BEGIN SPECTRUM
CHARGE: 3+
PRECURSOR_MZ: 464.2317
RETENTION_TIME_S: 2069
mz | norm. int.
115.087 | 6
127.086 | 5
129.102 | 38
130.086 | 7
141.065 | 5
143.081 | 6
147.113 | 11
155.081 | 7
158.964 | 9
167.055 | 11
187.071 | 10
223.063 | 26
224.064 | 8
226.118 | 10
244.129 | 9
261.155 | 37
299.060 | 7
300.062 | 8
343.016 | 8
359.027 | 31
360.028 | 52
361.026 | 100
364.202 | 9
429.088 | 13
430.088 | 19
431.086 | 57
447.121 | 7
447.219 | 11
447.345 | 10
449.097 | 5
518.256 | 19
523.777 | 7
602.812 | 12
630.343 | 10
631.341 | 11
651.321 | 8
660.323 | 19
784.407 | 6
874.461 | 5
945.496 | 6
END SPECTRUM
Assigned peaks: 147.113 [y1], 261.155 [y2], 447.219 [y4], 518.256 [y5], 631.341 [y6], 874.461 [y8], 945.496 [y9], 523.777 [y10²⁺], 602.812 [y12²⁺], 660.323 [y13²⁺], 187.071 [b2], 129.102 [y1-H2O], 130.086 [y1-NH3], 244.129 [y2-NH3], 651.321 [y13-H2O²⁺]
Best candidate: AN[Deamidated]GTTADKIAADNK
Posterior probability: 99%
Modified residues: deamidation on N2
Calculated mass: 1389.6736 Da
Explained intensity: 33%
Backbone bonds with an ion: 10 of 13
Precursor neutral mass: 1389.673 Da

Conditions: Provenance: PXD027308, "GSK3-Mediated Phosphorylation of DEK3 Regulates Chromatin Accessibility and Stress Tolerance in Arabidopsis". The analysed material came from Arabidopsis thaliana. The digestion used trypsin. For these measurements the instrument was Q Exactive and fragmentation was done by HCD.